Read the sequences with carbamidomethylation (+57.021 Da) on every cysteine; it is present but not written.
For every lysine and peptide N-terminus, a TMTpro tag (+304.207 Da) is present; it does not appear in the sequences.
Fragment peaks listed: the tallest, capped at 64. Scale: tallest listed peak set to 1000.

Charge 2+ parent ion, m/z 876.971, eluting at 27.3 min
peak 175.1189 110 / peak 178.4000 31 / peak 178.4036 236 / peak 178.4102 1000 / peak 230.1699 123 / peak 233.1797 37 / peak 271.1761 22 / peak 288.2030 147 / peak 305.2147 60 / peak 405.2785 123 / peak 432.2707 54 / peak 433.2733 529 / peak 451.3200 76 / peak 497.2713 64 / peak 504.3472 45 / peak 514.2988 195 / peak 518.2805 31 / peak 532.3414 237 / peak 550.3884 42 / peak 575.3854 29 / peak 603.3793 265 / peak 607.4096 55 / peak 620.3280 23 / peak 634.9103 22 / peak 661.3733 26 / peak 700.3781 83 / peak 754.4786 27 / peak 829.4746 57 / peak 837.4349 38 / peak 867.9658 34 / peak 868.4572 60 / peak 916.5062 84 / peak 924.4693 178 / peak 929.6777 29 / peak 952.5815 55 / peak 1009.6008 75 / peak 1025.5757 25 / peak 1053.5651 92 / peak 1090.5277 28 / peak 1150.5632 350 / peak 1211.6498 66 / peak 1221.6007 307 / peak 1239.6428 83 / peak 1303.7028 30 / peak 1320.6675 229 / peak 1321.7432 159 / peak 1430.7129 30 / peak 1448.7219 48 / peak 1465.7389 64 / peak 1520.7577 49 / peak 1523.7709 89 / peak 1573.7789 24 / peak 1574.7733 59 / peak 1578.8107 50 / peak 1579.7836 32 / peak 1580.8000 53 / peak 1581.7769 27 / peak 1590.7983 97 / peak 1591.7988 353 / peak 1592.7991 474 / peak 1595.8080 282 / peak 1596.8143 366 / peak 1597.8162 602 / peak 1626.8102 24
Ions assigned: y1 175.1189 | y2-17 271.1761 | y2 288.2030 | intact tag 305.2147 | a1 405.2785 | b1 433.2733 | y4-17 497.2713 | a2 504.3472 | y4 514.2988 | b7-18(2+) 518.2805 | b2 532.3414 | a3 575.3854 | b3 603.3793 | b8(2+) 620.3280 | y5 700.3781 | b5 829.4746 | y6 837.4349 | prec-18(2+) 867.9658 | prec-17(2+) 868.4572 | b6 916.5062 | y7 924.4693 | a7 1025.5757 | b7 1053.5651 | y9 1150.5632 | a8 1211.6498 | y10 1221.6007 | b8 1239.6428 | y11 1320.6675 | b10-17 1448.7219 | b10 1465.7389 | b11 1578.8107
Peptide: QVAPESHWPELR (99%)
Modifications: only the fixed ones; Theoretical neutral mass: 1751.9280 Da; Share of listed intensity explained: 44%; Bond coverage: 9 of 11; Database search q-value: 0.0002; Protein: Diphosphomevalonate decarboxylase (MVD, P53602); Organism: Homo sapiens; Observed mass: 1751.927 Da; Order taken from the database: P4-E5, P9-E10

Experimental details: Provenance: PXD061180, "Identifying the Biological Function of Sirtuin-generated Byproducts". Species: Homo sapiens. Experimental condition: strain: HCT116; material: cell lysate; extract: soluble fraction after 48-58 °C heat gradient; multiplexed treatments: water control, O-acetyl-ADP-ribose, ADP-ribose, nicotinamide, NAD, AMP (1 mM each). Digestion enzyme: trypsin. Peptides were fragmented with HCD and the spectra were recorded on Orbitrap Fusion Lumos.